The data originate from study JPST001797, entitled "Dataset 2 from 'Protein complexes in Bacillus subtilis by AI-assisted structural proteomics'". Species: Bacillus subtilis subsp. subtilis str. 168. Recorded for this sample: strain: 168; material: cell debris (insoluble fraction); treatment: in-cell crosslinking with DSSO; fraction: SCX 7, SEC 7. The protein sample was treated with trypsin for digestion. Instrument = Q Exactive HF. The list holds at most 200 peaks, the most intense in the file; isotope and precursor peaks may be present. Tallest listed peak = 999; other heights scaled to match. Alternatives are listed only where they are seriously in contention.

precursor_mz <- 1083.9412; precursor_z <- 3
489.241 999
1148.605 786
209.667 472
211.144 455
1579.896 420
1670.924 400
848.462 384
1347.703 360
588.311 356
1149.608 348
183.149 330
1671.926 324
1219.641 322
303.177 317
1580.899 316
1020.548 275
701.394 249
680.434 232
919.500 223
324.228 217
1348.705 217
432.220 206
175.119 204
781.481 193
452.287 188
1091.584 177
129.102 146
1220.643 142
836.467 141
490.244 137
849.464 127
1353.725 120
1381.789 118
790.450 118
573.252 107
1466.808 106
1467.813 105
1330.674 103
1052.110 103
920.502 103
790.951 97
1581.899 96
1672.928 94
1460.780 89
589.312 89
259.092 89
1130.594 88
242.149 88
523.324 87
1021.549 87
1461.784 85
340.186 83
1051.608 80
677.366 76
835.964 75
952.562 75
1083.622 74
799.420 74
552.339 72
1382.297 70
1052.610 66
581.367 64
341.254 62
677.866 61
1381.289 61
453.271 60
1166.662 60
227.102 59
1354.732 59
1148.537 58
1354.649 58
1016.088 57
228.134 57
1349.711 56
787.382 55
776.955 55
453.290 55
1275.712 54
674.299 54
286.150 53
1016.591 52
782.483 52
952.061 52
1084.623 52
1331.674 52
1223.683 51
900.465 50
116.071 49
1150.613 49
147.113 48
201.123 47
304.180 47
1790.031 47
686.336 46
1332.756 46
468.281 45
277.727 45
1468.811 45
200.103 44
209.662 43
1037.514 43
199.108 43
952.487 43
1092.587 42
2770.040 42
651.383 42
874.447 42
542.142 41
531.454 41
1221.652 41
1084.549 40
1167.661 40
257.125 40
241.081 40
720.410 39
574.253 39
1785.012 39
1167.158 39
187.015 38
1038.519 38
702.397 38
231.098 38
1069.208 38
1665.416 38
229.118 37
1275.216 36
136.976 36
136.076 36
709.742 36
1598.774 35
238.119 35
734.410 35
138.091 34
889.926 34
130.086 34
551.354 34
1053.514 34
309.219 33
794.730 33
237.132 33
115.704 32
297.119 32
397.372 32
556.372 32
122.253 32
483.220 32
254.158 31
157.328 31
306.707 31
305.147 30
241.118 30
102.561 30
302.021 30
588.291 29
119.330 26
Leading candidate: KPELLVTPTSTADILPLIQAGATAFLVGEQR (almost certain)
Modifications: none | Error: -0.1 ppm | Explained intensity: 79% | Backbone bonds with an ion: 21 of 30 | Protein match: tRNA hydroxylation protein P2 (trhP2, O32035) | Location: 3-33 | Protein's organism: Bacillus subtilis | Observed mass: 3248.802 Da
Ions assigned:
  175.119 y1
  303.177 y2
  432.220 y3
  489.241 y4
  588.311 y5
  701.394 y6
  848.462 y7
  919.500 y8
  1020.548 y9
  1091.584 y10
  1148.605 y11
  1219.641 y12
  1347.703 y13
  1460.780 y14
  1670.924 y16
  835.964 y16++
  468.281 b4
  581.367 b5
  680.434 b6
  781.481 b7
  1353.725 b13
  677.366 b13++
  1466.808 b14
  1579.896 b15
  790.450 b15++
  1790.031 b17
  952.061 b18++
  1016.088 b19++
  1051.608 b20++
  1275.216 b25++
  1381.289 b27++
  286.150 y2-NH3
  1130.594 y11-H2O
  1330.674 y13-NH3
  183.149 int(LP-CO)
  199.108 int(TP)
  200.103 int(QA)
  201.123 int(VT)
  211.144 int(LP)
  227.102 int(PE)
  229.118 int(DI)
  242.149 int(IQ)
  257.125 int(QAG)
  324.228 int(ILP)
  340.186 int(PEL)
  452.287 int(PLIQ)
  453.271 int(PELL)
  523.324 int(PLIQA)
  552.339 int(PELLV)
  573.252 int(PTSTAD)
  304.180 y2 isotope
  453.290 int(PLIQ) isotope
  490.244 y4 isotope
  574.253 int(PTSTAD) isotope
  589.312 y5 isotope
  677.866 b13++ isotope
  702.397 y6 isotope
  782.483 b7 isotope
  790.951 b15++ isotope
  836.467 y16++ isotope
  849.464 y7 isotope
  920.502 y8 isotope
  952.562 b18++ isotope
  1016.591 b19++ isotope
  1021.549 y9 isotope
  1052.110 b20++ isotope
  1052.610 b20++ 2nd isotope
  1092.587 y10 isotope
  1149.608 y11 isotope
  1150.613 y11 2nd isotope
  1220.643 y12 isotope
  1221.652 y12 2nd isotope
  1275.712 b25++ isotope
  1331.674 y13-NH3 isotope
  1348.705 y13 isotope
  1349.711 y13 2nd isotope
  1354.732 b13 isotope
  1381.789 b27++ isotope
  1382.297 b27++ 2nd isotope
  1461.784 y14 isotope
  1467.813 b14 isotope
  1468.811 b14 2nd isotope
  1580.899 b15 isotope
  1581.899 b15 2nd isotope
  1671.926 y16 isotope
  1672.928 y16 2nd isotope